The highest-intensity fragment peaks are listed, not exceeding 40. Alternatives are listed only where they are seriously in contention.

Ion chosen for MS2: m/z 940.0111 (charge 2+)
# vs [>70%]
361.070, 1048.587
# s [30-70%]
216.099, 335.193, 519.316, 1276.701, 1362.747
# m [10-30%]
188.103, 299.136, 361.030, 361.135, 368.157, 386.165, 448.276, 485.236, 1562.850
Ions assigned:
* 188.10 = a2
* 216.10 = b2
* 299.14 = b3-H2O
* 335.19 = y3
* 386.17 = b4-H2O
* 448.28 = y4
* 519.32 = y5
* 1048.59 = y10
* 1362.75 = y13
* 1562.85 = y15
Putative peptide: NTTSLSNITSEVIAITSK
Certainty: probable, 90%
Not ruled out: none close
Backbone bonds with an ion: 7 of 17 | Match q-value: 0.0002 | Protein match: WD40 repeat-containing protein (wdr18, Q54IM3) | Location: 31-48 | Measured neutral mass: 1878.008 Da

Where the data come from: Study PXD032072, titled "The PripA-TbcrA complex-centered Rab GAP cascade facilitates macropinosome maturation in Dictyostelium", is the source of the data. Organism: Dictyostelium discoideum. Cleaved with trypsin. The mass spectrometer used was Q Exactive, with HCD as the fragmentation method.